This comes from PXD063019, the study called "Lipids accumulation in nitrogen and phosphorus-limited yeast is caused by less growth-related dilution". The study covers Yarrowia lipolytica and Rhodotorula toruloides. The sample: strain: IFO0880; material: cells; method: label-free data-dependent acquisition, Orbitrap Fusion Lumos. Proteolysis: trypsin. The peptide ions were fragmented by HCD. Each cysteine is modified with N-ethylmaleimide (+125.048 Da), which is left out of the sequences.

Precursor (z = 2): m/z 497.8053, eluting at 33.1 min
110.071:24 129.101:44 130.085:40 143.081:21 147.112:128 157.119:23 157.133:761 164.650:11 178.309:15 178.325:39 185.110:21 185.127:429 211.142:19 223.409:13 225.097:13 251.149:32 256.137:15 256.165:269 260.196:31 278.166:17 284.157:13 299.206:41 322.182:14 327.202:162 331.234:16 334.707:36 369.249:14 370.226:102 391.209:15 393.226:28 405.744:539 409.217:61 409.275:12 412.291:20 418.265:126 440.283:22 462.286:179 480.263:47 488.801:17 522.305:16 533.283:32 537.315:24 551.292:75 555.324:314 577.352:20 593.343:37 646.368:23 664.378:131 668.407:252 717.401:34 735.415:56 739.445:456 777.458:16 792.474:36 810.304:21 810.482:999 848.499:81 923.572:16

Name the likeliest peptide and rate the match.
ALAAIHSAIK, 0.99

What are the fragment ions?
110.071 immonium H
129.101 y1-H2O
130.085 y1-NH3
143.081 int(AA)
147.112 y1
157.133 a2
185.127 b2
225.097 int(HS)
251.149 int(IH)
256.165 b3
260.196 y2
278.166 y5++
299.206 a4
327.202 b4
331.234 y3
334.707 y6++
369.249 int(LAAI)
370.226 y7++
393.226 int(AAIH)
405.744 y8++
409.217 int(AIHS)
412.291 a5
418.265 y4
440.283 b5
462.286 y9++
488.801 p-H2O++
537.315 y5-H2O
555.324 y5
646.368 b7-H2O
664.378 b7
668.407 y6
717.401 b8-H2O
735.415 b8
739.445 y7
792.474 y8-H2O
810.482 y8
848.499 b9
923.572 y9